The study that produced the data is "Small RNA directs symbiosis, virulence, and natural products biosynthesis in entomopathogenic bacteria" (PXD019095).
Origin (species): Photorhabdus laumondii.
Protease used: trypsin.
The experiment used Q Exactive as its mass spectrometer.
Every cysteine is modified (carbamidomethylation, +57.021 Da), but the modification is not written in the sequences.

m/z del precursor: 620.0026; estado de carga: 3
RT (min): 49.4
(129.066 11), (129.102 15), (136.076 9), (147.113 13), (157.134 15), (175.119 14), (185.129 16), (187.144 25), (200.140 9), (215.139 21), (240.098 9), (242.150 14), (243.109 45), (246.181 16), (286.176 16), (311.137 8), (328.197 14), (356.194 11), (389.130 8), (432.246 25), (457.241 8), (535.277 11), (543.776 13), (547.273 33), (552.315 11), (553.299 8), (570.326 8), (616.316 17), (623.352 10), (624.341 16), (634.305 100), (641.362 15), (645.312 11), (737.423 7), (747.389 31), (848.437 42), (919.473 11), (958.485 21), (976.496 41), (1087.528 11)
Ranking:
- AGNLTLALQGATLSN[+0.9840]GEVK, 0.99
Mods: deamidation on N15
Monoisotopic mass: 1856.9844 Da
Explained intensity: 88%
Backbone bonds with an ion: 15 of 18
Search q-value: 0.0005
Protein: peptidase Do (GPY51_09035, A0A6L9JHY0)
Position in protein: 371-389
Measured neutral mass: 1856.986 Da
Stretches of unproven order: A1-G2, L8-Q9, G16-E17
Annotated peaks:
129.066 → b_2
129.102 → y_1-H2O
147.113 → y_1
157.134 → internal LA-CO
185.129 → internal LA
187.144 → internal LT-CO
215.139 → internal LT
242.150 → internal LQ
243.109 → b_3
246.181 → y_2
286.176 → internal TLA
328.197 → a_4
356.194 → b_4
389.130 → internal SN[+0.9840]GE
432.246 → y_4
457.241 → b_5
543.776 → y_11-H2O++
547.273 → y_5
552.315 → b_6-H2O
553.299 → b_6-NH3
570.326 → b_6
623.352 → b_7-H2O
624.341 → b_7-NH3
634.305 → y_6
641.362 → b_7
737.423 → b_8-NH3
747.389 → y_7
848.437 → y_8
919.473 → y_9
958.485 → y_10-H2O
976.496 → y_10
1087.528 → y_11-NH3